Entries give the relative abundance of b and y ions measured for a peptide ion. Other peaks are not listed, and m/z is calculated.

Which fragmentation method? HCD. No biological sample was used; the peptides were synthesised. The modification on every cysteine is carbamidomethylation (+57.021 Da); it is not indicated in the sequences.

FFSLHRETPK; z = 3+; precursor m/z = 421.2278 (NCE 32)
147.113: 14 y1
244.166: 61 y2
295.144: 8 b2
345.213: 6 y3
382.176: 2 b3
384.212: 34 y6 2+
440.754: 20 y7 2+
474.256: 2 y4
484.270: 100 y8 2+
557.804: 63 y9 2+
630.357: 13 y5
767.416: 29 y6
880.500: 7 y7
967.532: 4 y8

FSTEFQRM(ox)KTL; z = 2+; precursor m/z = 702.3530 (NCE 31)
233.150: 52 y2
235.108: 41 b2
336.155: 12 b3
361.245: 11 y3
465.198: 21 b4
470.258: 16 y7 2+
534.779: 9 y8 2+
585.303: 57 y9 2+
586.282: 42 b9 2+
628.819: 58 y10 2+
636.806: 100 b10 2+
792.440: 22 y6
896.426: 18 b7
939.508: 45 y7
1068.551: 25 y8
1169.598: 28 y9

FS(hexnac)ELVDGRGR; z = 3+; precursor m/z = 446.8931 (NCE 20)
223.135: 100 y4 2+
330.183: 10 y6 2+
386.725: 50 y7 2+
445.263: 92 y4
451.246: 79 y8 2+
560.290: 33 y5

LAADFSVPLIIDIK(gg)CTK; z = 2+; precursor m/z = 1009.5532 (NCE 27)
185.128: 3 b2
371.193: 6 b4
408.191: 3 y3
518.261: 4 b5
605.293: 4 b6
650.329: 5 y4
657.876: 4 y10 2+
704.361: 10 b7
707.410: 1 y11 2+
763.413: 4 y5
878.440: 6 y6
991.524: 11 y7
1104.608: 6 y8
1217.692: 2 y9
1314.745: 100 y10
1413.813: 5 y11
1500.845: 7 y12
1647.914: 1 y13